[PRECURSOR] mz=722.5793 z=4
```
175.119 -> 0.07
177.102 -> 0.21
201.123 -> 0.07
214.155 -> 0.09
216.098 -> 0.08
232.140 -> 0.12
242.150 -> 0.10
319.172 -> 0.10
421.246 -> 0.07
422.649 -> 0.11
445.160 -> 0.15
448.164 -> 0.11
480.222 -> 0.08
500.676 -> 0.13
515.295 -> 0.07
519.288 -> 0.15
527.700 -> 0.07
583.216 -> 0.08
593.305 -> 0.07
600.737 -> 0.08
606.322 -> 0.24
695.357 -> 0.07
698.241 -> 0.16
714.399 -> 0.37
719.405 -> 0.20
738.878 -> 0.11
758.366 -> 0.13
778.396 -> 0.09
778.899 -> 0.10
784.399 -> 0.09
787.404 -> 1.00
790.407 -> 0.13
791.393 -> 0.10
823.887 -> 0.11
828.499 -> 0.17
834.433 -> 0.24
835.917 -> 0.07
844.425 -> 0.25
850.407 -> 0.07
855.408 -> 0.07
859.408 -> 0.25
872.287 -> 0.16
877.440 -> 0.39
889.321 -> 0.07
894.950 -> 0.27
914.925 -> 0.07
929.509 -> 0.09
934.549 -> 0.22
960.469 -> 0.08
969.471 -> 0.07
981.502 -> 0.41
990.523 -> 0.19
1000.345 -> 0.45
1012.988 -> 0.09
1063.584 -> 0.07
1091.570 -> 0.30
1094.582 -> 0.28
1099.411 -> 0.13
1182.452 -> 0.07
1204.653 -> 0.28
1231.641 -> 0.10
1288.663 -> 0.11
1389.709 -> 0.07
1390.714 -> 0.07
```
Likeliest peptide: SNEHDDC[+71.0371]QVTNPSTGHLFDLSSLSGR
Chance of being right: 0.90
Monoisotopic mass: 2886.2839 Da; Error: +1.5 ppm; Explained intensity: 56%; Organism: Homo sapiens
Fragment annotation:
  175.119 y1
  201.123 internal VT
  216.098 internal TN
  232.140 y2
  319.172 y3
  480.222 internal PSTGH
  500.676 b8++
  519.288 y5
  583.216 b5
  593.305 internal PSTGHL
  600.737 b10++
  606.322 y6
  695.357 y13++
  698.241 b6
  719.405 y7
  738.878 y14++
  778.396 y15-H2O++
  778.899 y15-H2O++ M+1
  787.404 y15++
  834.433 y8
  835.917 y16-NH3++
  844.425 y16++
  872.287 b7
  894.950 y17++
  981.502 y9
  1000.345 b8
  1094.582 y10
  1099.411 b9
  1182.452 b10-H2O
  1231.641 y11
  1288.663 y12
  1389.709 y13
  1390.714 y13 M+1

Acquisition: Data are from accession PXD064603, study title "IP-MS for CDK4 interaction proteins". The analysed material came from Homo sapiens. Flag immunoprecipitation-mass spectrometry was used to find proteins that interact with CDK4, seeking deubiquitinases that control CDK4 stability. HEK-293T cells were transfected with Flag-tagged CDK4 or an empty Flag vector and the anti-Flag pull-downs were compared. Conditions of this sample: strain: HEK-293T; material: cells; genotype: Flag-CDK4 overexpression; treatment: anti-Flag immunoprecipitation; time: 48 h after transfection; extract: Flag M2-agarose pull-down, SDS-PAGE. Proteins were subjected to digestion with trypsin. Spectra from Orbitrap Fusion Lumos, fragmentation method HCD.